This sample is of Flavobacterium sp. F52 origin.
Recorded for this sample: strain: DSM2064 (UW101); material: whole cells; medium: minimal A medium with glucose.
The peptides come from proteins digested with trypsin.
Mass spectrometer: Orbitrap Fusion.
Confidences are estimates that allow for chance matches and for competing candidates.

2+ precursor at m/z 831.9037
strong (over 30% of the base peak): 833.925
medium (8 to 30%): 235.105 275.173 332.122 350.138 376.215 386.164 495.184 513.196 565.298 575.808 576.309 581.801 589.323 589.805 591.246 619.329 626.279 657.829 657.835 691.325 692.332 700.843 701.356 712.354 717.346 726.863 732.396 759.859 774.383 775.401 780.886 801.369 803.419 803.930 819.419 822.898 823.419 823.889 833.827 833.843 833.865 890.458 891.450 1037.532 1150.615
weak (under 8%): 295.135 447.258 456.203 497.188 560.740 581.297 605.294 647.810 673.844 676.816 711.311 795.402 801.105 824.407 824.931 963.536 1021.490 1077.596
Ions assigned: y2 275.173, y3 376.215, y4 447.258, y5 576.309, y6 691.325, y7 819.419, y8 890.458, y9 1037.532, y10 1150.615, y10++ 575.808, y12++ 700.843, y13++ 774.383, b3 350.138, b4 513.196, b5 626.279, y12-NH3++ 692.332, b3-H2O 332.122, b4-H2O 495.184, a2 235.105, prec-H2O++ 822.898
Shortlist: {"DFSYIFAKDEATQK": "near certain"}
Modified residues: none
Molecular formula: C76H111N17O25
Calculated monoisotopic mass: 1661.7937 Da
Error: -0.5 ppm
Backbone bonds with an ion: 12 of 13
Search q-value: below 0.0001
Stretches of unproven order: Q13-K14